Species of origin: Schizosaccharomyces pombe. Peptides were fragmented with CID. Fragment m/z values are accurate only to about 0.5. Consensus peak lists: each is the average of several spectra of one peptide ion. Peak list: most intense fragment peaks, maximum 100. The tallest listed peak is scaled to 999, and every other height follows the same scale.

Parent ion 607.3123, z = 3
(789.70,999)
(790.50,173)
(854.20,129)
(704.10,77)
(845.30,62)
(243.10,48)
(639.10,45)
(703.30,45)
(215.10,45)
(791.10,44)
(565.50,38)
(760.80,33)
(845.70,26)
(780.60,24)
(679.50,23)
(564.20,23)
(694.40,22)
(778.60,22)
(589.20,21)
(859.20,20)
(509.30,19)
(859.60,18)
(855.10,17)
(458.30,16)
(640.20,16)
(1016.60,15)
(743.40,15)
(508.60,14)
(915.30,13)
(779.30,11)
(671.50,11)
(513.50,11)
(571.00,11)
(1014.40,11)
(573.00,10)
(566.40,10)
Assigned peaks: y5 at 679.50; y6 +V at 778.60; y8 +TH at 1016.60; y9^2 +L at 565.50; y10^2 +F at 639.10; y11^2 +E at 703.30; y12^2 +D at 760.80; y13^2 +G at 789.70; y14^2 +E at 854.20; b2 +LE at 243.10; y11-18^2 at 694.40; y13-18^2 at 780.60; a2 at 215.10
Putative peptide: LEGDEFLTHVDLYLR (0.99)
Modified residues: none
Molecular formula: C83H126N20O26
Bonds covered: 9 of 14
Protein match: N-terminal acetyltransferase A complex subunit nat1 (nat1, O74985)
Taxon: Schizosaccharomyces pombe